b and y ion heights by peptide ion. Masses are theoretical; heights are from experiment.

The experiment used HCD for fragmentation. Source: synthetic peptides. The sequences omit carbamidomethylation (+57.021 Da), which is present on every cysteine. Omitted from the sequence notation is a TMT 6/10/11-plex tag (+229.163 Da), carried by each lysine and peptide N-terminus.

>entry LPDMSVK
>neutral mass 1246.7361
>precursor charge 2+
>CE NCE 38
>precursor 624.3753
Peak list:
343.254; 100 [b1]
376.276; 50 [y1]
440.307; 2 [b2]
453.252; 2 [y6++]
475.344; 14 [y2]
555.334; 27 [b3]
562.376; 19 [y3]
686.374; 4 [b4]
693.417; 35 [y4]
773.406; 5 [b5]
808.444; 6 [y5]
872.475; 3 [b6]
905.496; 61 [y6]
$$$$

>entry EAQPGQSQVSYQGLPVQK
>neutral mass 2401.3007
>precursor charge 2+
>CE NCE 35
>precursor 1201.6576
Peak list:
359.213; 17 [b1]
376.276; 28 [y1]
430.250; 26 [b2]
504.334; 24 [y2]
558.308; 64 [b3]
603.403; 4 [y3]
700.456; 100 [y4]
712.383; 6 [b5]
813.540; 6 [y5]
840.441; 12 [b6]
870.561; 20 [y6]
923.007; 3 [y15++]
927.473; 6 [b7]
998.620; 11 [y7]
1055.532; 16 [b8]
1154.600; 15 [b9]
1161.683; 7 [y8]
1241.632; 5 [b10]
1248.715; 17 [y9]
1347.783; 6 [y10]
1404.696; 5 [b11]
1532.754; 6 [b12]
1562.874; 5 [y12]
1589.776; 7 [b13]
1702.860; 10 [b14]
$$$$

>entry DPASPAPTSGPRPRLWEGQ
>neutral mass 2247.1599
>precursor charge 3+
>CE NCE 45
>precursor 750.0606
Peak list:
147.076; 11 [y1]
204.098; 8 [y2]
345.197; 100 [b1]
442.250; 13 [b2]
513.287; 21 [b3]
600.319; 31 [b4]
682.362; 1 [b12++]
697.372; 2 [b5]
740.886; 1 [y13++]
768.409; 7 [b6]
824.931; 2 [y15++]
868.447; 2 [y16++]
885.458; 5 [y7]
952.492; 4 [y18++]
$$$$

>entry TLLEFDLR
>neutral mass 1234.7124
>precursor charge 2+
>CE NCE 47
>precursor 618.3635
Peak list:
175.119; 47 [y1]
288.203; 100 [y2]
331.218; 25 [b1]
403.230; 1 [y3]
444.302; 23 [b2]
550.298; 2 [y4]
557.386; 12 [b3]
686.429; 11 [b4]
948.524; 3 [b6]
$$$$

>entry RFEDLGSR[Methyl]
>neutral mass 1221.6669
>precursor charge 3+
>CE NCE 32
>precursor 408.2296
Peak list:
189.135; 32 [y1]
193.639; 19 [b1++]
267.173; 2 [b2++]
276.167; 11 [y2]
331.695; 23 [b3++]
333.188; 93 [y3]
386.271; 2 [b1]
389.208; 100 [b4++]
445.750; 4 [b5++]
446.272; 76 [y4]
474.261; 12 [b6++]
517.777; 8 [b7++]
561.299; 46 [y5]
690.342; 4 [y6]
777.409; 1 [b4]
837.410; 4 [y7]
$$$$

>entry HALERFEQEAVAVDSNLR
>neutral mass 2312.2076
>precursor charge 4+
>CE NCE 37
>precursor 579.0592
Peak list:
175.119; 14 [y1]
288.203; 3 [y2]
367.229; 7 [b1]
402.246; 2 [y3]
414.226; 7 [b8+++]
418.751; 3 [b5++]
438.266; 5 [b2]
457.240; 8 [b9+++]
480.919; 1 [b10+++]
489.278; 38 [y4]
556.806; 18 [b7++]
604.305; 55 [y5]
620.835; 33 [b8++]
680.393; 2 [b4]
685.357; 100 [b9++]
703.373; 30 [y6]
720.875; 91 [b10++]
770.409; 30 [b11++]
774.410; 40 [y7]
805.928; 13 [b12++]
873.479; 8 [y8]
944.516; 1 [y9]
1369.706; 1 [b9]
1440.743; 1 [b10]
$$$$